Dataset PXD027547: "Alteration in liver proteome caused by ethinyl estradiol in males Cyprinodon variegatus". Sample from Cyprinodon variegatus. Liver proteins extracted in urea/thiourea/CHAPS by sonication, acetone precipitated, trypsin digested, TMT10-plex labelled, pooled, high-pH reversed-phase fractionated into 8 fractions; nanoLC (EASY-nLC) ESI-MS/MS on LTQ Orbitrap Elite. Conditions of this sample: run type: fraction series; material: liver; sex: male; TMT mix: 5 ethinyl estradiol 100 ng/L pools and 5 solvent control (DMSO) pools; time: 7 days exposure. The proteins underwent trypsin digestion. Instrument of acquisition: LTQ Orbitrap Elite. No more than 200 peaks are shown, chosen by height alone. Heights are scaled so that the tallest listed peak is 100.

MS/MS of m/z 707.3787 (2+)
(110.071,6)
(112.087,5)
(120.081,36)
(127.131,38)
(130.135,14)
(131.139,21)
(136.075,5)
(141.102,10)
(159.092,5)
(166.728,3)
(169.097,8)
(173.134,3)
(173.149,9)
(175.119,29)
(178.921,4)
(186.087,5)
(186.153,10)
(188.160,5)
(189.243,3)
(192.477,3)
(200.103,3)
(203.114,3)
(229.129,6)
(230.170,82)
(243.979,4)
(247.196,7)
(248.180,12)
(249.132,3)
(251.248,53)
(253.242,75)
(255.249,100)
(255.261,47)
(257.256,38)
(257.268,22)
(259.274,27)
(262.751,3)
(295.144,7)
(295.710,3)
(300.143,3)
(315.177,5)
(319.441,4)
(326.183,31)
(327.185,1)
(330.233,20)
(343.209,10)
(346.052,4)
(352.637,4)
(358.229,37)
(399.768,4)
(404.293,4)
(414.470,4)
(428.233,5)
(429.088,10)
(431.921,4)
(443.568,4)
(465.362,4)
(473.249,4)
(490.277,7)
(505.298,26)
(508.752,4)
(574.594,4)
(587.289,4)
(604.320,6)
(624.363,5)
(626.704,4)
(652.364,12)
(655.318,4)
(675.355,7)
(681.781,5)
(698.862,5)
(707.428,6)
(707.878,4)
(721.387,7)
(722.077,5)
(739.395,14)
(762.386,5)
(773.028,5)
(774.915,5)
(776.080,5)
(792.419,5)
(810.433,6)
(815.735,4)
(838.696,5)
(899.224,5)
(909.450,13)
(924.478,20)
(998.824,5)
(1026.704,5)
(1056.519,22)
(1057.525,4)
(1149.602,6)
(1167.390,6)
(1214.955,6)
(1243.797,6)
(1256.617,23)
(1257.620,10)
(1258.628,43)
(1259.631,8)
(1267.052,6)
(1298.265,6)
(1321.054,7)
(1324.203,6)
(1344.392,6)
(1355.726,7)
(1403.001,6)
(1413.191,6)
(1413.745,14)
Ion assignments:
- y1 +R, 175.12
- y3 +PA, 343.21
- y4 +F, 490.28
- y5 +N, 604.32
- y6 +A, 675.36
- y7 +S, 762.39
- y8 +F, 909.45
- y9 +F, 1056.52
- b1 +(+229.16)-Q, 358.23
- b2 +F, 505.30
- b3 +F, 652.36
- b4 +S, 739.40
- b5 +A, 810.43
- b6 +N, 924.48
- y2-NH3, 229.13
- y3-NH3, 326.18
- y4-NH3, 473.25
- y5-NH3, 587.29
- b4-H2O, 721.39
- b5-H2O, 792.42
- a1, 330.23
- a3, 624.36
- p-NH3++, 698.86
- p, 1413.75
- imm(R-NH3), 112.09
- imm(F), 120.08
- whole tag, 230.17
- reporter ion, 127.13
- reporter ion, 130.14
- reporter ion, 131.14
- y3-NH3 iso1, 327.19
- y9 iso1, 1057.53
Potential peptides: {"(+229.16)-QFFSANFPAR": 0.99}
Molecular formula: C64[13C]4H97N16[15N]O16
Theoretical neutral mass: 1412.7404 Da
Backbone bonds with an ion: 8 of 9
Protein's organism: Cyprinodon variegatus
Observed mass: 1412.743 Da
Residues the ladder does not order: P8-A9